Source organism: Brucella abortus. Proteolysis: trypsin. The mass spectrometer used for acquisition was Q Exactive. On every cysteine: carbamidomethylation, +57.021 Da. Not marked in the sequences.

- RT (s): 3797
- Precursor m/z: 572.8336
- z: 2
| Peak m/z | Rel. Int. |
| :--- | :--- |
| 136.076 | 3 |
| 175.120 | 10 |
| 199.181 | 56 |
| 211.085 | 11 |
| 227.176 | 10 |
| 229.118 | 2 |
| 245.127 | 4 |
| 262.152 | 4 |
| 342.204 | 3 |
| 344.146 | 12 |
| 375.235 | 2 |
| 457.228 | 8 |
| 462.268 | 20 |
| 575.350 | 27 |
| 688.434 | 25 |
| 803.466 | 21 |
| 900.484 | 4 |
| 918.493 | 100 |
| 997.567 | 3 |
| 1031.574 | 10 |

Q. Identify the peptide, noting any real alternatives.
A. LIDDLLSLSR - very high, 99%

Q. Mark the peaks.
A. 918.493 y8 | 199.181 a2 | 575.350 y5 | 688.434 y6 | 803.466 y7 | 462.268 y4 | 344.146 internal IDD | 227.176 b2 | 1031.574 y9 | 175.120 y1 | 457.228 b4 | 262.152 y2 | 245.127 y2-17 | 900.484 y8-18 | 342.204 b3 | 375.235 y3 | 229.118 internal ID

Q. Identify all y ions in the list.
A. y1, y2, y3, y4, y5, y6, y7, y8 and y9.

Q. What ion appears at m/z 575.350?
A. The ion y5 gives the peak at m/z 575.350; it corresponds to the last 5 residues (LSLSR), charge 1+.